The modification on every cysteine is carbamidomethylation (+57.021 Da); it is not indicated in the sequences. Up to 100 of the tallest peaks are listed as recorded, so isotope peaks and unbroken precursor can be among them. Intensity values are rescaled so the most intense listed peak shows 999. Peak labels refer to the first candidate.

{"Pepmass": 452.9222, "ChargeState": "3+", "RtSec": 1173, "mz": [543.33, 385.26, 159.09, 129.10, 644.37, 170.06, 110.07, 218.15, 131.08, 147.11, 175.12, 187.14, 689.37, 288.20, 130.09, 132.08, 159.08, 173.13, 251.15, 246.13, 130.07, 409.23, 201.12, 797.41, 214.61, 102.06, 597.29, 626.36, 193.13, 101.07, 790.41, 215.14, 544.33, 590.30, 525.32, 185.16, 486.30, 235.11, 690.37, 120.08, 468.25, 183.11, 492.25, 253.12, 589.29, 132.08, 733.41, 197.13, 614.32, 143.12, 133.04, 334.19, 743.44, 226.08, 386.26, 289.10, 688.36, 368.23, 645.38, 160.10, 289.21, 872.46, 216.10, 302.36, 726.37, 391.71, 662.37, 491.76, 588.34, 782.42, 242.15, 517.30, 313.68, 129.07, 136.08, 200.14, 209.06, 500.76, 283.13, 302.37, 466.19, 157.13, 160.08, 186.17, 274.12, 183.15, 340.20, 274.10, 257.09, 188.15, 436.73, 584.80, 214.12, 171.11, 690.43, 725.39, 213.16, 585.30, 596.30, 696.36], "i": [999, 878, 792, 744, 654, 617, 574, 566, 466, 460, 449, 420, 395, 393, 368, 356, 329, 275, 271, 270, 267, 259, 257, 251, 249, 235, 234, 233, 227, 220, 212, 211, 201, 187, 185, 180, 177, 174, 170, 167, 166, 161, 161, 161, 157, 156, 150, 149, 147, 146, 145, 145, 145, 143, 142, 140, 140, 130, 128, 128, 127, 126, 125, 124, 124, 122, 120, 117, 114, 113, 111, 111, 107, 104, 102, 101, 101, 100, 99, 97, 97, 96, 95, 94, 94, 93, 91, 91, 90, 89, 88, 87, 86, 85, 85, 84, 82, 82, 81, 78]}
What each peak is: 175.12 = y1 | 288.20 = y2 | 385.26 = y3 | 193.13 = y3^2+ | 486.30 = y4 | 543.33 = y5 | 644.37 = y6 | 743.44 = y7 | 614.32 = b5 | 368.23 = y3-NH3 | 525.32 = y5-H2O | 626.36 = y6-H2O | 313.68 = y6-H2O^2+ | 226.08 = b2-H2O | 468.25 = b4-NH3 | 596.30 = b5-H2O | 597.29 = b5-NH3 | 696.36 = b6-NH3 | 797.41 = b7-NH3 | 101.07 = a1 | 216.10 = a2 | 102.06 = immonium E | 289.21 = y2 iso1 | 386.26 = y3 iso1 | 544.33 = y5 iso1 | 645.38 = y6 iso1
Top candidate: QDKIEVTGTPIR
Confidence in the match: secure
Lower-ranked matches: none found
PTMs: none
Chemical formula: C58H101N17O20
Bond coverage: 7 of 11
Protein's organism: Legionella pneumophila
Observed mass: 1355.745 Da

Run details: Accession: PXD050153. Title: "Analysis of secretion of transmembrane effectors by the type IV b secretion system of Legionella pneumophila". In terms of species, the sample is from Legionella pneumophila. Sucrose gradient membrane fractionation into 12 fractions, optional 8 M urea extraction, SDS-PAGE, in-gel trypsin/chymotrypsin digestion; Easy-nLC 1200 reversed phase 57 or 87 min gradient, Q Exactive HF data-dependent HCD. The proteins had been digested by trypsin. Fragmented using HCD.